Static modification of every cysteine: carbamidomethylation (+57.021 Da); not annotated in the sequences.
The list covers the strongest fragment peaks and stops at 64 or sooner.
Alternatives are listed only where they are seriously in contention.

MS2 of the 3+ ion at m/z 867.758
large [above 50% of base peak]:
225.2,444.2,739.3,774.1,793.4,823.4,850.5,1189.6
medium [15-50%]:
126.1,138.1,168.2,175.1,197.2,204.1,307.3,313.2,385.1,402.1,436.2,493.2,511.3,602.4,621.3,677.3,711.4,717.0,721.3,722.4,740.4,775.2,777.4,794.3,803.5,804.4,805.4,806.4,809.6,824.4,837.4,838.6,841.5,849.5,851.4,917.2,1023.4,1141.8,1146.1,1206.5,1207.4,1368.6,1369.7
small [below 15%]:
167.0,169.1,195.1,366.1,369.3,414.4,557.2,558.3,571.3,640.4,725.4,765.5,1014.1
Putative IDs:
- SHSGTSPDNTAPPPPPPRPQPSHSR (confidence 90%)
Monoisotopic mass: 2600.2480 Da; Share of listed intensity explained: 25%; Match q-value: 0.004; Taxon: Homo sapiens; Measured neutral mass: 2600.252 Da
Assignments: 175.1 y1, 197.2 a2, 225.2 b2, 369.3 b4, 385.1 b8^2, 557.2 b6, 677.3 y12^2, 711.4 y6, 725.4 y13^2, 774.1 y14^2, 793.4 y23^3, 809.6 y15^2, 917.2 y17^2, 1014.1 y19-H2O^2, 1023.4 y19^2

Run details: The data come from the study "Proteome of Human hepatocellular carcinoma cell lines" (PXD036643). The sample was taken from Homo sapiens. The sample: run type: fraction series; strain: HCCLM3; material: cultured cells; health: hepatocellular carcinoma; medium: DMEM with 10% fetal bovine serum; extract: whole-cell lysate tryptic peptides, high-pH reversed-phase fractionated; fraction: 3. The proteins were cleaved with trypsin. Acquisition details: instrument Q Exactive HF, fragmentation HCD. MS2 resolution: low (0.5 m/z tolerance).